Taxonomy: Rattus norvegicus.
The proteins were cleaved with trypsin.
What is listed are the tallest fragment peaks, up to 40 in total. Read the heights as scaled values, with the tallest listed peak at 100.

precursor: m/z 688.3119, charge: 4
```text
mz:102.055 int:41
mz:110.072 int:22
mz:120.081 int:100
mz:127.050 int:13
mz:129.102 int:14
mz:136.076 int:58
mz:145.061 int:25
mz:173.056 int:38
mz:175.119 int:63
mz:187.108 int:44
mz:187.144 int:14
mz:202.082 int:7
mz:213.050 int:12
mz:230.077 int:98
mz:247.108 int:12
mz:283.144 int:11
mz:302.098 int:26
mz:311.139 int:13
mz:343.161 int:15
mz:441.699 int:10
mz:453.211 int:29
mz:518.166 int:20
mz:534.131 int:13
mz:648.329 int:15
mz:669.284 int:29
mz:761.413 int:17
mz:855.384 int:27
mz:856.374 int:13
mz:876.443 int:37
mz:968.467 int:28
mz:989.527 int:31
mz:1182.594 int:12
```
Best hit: DGEYFVEHDGGNTFTILK[+58.0055]TDYDR
Match confidence: 40%
Measured neutral mass: 2749.218 Da
Ions assigned: imm. E 102.055 | imm. H 110.072 | imm. F 120.081 | imm. Y 136.076 | a2 145.061 | b2 173.056 | y1 175.119 | int DGG 230.077 | int YF-CO 283.144 | b3 302.098 | int YF 311.139 | y3 453.211 | y5 669.284 | y6 855.384 | y7 968.467 | y9 1182.594